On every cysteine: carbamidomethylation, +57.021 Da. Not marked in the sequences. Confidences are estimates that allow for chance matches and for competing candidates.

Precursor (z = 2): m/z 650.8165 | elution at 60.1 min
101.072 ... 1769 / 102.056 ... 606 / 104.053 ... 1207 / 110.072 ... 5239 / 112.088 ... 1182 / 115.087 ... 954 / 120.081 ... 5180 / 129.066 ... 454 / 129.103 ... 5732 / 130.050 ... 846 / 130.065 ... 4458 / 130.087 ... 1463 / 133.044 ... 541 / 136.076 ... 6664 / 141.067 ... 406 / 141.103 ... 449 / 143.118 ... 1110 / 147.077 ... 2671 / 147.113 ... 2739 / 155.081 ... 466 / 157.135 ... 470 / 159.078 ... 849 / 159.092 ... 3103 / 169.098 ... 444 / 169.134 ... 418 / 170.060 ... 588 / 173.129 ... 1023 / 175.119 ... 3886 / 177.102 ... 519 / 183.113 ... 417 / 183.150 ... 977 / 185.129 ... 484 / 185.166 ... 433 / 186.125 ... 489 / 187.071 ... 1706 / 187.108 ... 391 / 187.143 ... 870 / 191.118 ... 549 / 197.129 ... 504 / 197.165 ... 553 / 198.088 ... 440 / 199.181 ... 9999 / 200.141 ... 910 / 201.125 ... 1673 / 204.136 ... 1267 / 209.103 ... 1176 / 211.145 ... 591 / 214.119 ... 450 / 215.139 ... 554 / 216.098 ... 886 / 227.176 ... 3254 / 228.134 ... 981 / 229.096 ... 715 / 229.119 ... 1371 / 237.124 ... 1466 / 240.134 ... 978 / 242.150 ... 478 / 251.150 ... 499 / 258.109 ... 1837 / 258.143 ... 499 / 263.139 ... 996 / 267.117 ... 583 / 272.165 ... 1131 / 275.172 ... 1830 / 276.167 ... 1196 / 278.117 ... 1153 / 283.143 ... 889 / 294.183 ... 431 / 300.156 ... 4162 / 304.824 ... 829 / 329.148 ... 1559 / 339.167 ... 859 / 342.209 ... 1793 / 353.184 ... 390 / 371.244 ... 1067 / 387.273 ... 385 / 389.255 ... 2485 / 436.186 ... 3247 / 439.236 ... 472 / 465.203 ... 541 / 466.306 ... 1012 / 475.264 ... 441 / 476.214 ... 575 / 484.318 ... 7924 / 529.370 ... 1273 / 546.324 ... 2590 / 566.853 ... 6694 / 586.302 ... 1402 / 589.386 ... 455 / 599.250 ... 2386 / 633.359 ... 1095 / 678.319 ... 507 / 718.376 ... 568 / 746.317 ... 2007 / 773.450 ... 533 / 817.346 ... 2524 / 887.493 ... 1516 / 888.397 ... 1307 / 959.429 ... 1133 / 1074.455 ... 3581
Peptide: LLDAAAFYCEK - 0.99
Modifications: only the fixed ones
Elemental formula: C59H89N13O18S
Theoretical neutral mass: 1299.6169 Da
Precursor error: +1.2 ppm
Intensity explained: 37%
From protein: Formimidoyltransferase-cyclodeaminase (FTCD, O95954)
Taxon: Homo sapiens
Order taken from the database: C9-E10
Peak labels: 147.113 [y1]; 436.186 [y3]; 599.250 [y4]; 746.317 [y5]; 888.397 [y7]; 959.429 [y8]; 1074.455 [y9]; 227.176 [b2]; 129.103 [y1-18]; 130.087 [y1-17]; 258.143 [y2-18]; 199.181 [a2]; 214.119 [AAA internal]; 258.109 [DAA internal]; 300.156 [LDA internal]; 329.148 [DAAA internal]; 102.056 [immonium E]; 120.081 [immonium F]; 133.044 [immonium C(cam)]; 136.076 [immonium Y]

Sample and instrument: Derived from Homo sapiens. The sample: material: liver tissue; method: LC-MS/MS, Q Exactive HF. MS2 fragmentation method: HCD.